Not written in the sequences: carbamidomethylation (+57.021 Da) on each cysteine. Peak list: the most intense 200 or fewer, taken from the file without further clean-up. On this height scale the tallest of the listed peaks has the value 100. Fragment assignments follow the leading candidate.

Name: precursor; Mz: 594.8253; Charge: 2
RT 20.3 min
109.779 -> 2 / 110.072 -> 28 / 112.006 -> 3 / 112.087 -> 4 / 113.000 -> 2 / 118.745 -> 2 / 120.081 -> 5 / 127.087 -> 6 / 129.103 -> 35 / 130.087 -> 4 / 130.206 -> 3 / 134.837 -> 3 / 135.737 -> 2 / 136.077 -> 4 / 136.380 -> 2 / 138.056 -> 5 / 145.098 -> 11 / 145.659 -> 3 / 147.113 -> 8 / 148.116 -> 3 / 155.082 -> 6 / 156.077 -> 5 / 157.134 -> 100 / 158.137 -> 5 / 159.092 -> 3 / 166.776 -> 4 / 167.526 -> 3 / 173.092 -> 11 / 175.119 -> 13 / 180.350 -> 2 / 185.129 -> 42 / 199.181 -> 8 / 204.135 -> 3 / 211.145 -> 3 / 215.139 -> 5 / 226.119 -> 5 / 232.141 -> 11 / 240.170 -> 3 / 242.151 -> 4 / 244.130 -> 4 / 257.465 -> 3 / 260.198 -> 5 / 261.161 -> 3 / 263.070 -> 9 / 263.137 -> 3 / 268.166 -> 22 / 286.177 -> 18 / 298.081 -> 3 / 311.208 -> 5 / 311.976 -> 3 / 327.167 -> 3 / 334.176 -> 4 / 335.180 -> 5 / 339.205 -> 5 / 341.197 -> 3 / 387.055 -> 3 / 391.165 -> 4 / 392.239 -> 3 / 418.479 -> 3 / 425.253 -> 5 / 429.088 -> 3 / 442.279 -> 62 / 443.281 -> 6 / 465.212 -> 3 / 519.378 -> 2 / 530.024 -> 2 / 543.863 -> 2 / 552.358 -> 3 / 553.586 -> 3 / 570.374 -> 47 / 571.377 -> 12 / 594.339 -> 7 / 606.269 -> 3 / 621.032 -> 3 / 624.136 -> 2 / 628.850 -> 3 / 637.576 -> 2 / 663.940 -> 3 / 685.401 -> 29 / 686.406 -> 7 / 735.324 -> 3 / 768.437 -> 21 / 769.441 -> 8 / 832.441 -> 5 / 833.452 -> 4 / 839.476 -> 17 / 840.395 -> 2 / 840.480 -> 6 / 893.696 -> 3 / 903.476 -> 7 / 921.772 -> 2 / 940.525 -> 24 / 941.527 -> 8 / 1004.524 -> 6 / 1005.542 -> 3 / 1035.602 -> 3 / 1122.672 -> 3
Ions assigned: 112.087 [imm. R-NH3], 145.098 [int TA-CO], 155.082 [int TA-H2O], 157.134 [a2], 158.137 [a2 isotope], 173.092 [int TA], 175.119 [y1], 185.129 [b2], 211.145 [int PL], 215.139 [int LT], 232.141 [y2], 244.130 [int DK], 263.070 [int M(ox)D], 268.166 [b3-H2O], 286.177 [b3], 339.205 [b4-H2O], 391.165 [int M(ox)DK], 425.253 [y4-NH3], 442.279 [y4], 443.281 [y4 isotope], 570.374 [y5], 571.377 [y5 isotope], 685.401 [y6], 686.406 [y6 isotope], 768.437 [y7-CH4SO], 769.441 [y7-CH4SO isotope], 832.441 [y7], 839.476 [y8-CH4SO], 840.480 [y8-CH4SO isotope], 903.476 [y8], 940.525 [y9-CH4SO], 941.527 [y9-CH4SO isotope], 1004.524 [y9]
Top candidate: ALTAM(ox)DKPLGR [0.99]
Elemental formula: C50H89N15O16S
Calculated mass: 1187.6332 Da
Precursor mass error: +2.4 ppm
Share of listed intensity explained: 67%
Protein match: Thymidine phosphorylase (TYMP, P19971)
Residues: 269-279
Protein's organism: Homo sapiens
Observed mass: 1187.636 Da

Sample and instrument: Sample organism: Homo sapiens. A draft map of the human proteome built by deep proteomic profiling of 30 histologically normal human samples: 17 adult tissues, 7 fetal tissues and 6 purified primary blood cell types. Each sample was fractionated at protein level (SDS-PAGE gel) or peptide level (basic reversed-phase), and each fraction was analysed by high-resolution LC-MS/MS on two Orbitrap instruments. Experimental condition: clinical group: histologically normal; time: adult; material: B cells; extract: basic reversed-phase peptide fractionation; method: basic reversed-phase fractionation, LTQ Orbitrap Velos; fraction: 26. Fragmentation mode: HCD.